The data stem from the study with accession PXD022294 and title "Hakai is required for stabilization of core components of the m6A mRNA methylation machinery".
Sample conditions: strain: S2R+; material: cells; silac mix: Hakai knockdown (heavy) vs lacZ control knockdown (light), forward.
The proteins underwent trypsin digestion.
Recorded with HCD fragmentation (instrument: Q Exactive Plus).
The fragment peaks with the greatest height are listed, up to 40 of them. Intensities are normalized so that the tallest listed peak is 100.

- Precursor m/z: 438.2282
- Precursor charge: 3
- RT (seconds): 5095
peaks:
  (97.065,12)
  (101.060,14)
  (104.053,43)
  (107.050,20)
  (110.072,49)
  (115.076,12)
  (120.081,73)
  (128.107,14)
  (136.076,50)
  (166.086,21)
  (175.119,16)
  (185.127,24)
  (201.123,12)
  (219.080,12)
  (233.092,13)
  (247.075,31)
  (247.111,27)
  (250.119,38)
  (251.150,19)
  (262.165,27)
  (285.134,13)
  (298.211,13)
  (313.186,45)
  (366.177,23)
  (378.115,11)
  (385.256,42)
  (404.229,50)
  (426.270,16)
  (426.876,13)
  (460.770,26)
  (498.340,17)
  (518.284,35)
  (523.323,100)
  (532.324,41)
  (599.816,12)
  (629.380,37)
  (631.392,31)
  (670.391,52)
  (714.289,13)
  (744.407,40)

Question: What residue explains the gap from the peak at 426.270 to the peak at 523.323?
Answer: Gap of 97.053 observed, consistent with residue mass 97.053 for proline (P).

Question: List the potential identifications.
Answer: NYDIHFPIQR[Label:13C(6)15N(4)], probability 99%

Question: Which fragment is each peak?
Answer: 185.127 y1, 313.186 y2, 426.270 y3, 523.323 y4, 262.165 y4^2, 670.391 y5, 404.229 y6^2, 460.770 y7^2, 518.284 y8^2, 599.816 y9^2, 250.119 a2, 251.150 int. IH, 285.134 int. HF, 366.177 int. DIH, 110.072 imm(H), 120.081 imm(F), 136.076 imm(Y)